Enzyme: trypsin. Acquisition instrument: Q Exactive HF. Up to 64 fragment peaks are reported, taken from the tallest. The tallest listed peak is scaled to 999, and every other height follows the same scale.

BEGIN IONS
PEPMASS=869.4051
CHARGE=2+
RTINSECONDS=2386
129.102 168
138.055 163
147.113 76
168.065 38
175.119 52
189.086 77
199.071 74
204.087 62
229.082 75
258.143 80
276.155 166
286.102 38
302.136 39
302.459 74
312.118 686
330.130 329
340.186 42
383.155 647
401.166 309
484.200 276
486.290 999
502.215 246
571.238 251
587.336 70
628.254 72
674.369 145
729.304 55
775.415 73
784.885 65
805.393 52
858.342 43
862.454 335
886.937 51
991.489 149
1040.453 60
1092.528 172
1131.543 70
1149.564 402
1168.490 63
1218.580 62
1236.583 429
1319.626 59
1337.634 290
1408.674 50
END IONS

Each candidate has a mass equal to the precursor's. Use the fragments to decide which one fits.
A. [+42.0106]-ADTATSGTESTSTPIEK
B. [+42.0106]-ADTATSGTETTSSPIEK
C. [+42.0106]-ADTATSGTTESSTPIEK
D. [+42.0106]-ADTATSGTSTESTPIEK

Answer A: [+42.0106]-ADTATSGTESTSTPIEK. Count the b and y ions that match: 17 for A, 14 for B, 15 for C and 15 for D.

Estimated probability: 99%
Peak identities: {"129.10": "y1-18", "147.11": "y1", "189.09": "internal-TS", "229.08": "b2", "258.14": "y2-18", "276.16": "y2", "302.14": "a3", "312.12": "b3-18", "330.13": "b3", "340.19": "internal-PIE", "383.16": "b4-18", "401.17": "b4", "484.20": "b5-18", "486.29": "y4", "502.22": "b5", "571.24": "b6-18", "587.34": "y5", "628.25": "b7-18", "674.37": "y6", "729.30": "b8-18", "775.42": "y7", "858.34": "b9-18", "862.45": "y8", "991.49": "y9", "1092.53": "y10", "1131.54": "y11-18", "1149.56": "y11", "1218.58": "y12-18", "1236.58": "y12", "1319.63": "y13-18", "1337.63": "y13", "1408.67": "y14"}